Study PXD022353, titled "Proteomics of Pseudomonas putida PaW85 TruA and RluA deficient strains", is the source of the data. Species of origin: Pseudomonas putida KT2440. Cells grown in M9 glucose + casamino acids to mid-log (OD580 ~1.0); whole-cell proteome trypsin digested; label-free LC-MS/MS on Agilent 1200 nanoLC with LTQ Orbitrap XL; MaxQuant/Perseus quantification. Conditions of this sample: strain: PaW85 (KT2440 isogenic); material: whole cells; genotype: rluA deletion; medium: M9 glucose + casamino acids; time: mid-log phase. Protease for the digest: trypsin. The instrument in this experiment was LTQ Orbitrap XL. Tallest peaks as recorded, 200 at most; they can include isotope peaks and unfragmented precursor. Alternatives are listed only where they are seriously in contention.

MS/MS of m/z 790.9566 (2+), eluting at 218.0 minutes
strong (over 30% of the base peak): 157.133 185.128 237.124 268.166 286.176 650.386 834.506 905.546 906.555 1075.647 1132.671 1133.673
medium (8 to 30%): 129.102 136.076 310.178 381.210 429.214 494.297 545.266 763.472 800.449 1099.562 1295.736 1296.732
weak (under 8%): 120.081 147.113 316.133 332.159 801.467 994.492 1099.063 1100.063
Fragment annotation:
147.11: y1 +K
310.18: y2 +Y
381.21: y3 +A
494.30: y4 +L
650.39: y6 +GV
763.47: y7 +L
834.51: y8 +A
905.55: y9 +A
1075.65: y11 +GL
1132.67: y12 +G
1295.74: y13 +Y
185.13: b2 +AL
286.18: b3 +T
129.10: y1-H2O
268.17: b3-H2O
545.27: b6-H2O
157.13: a2
136.08: Y immonium
906.56: y9+i
1133.67: y12+i
1296.73: y13+i
Candidates:
1. ALTYGGLAALGVLAYK - 0.75
2. ALTYGGLAALGVIAYK - 0.10
3. AITYGGLAALGVLAYK - 0.10
Observed mass: 1579.899 Da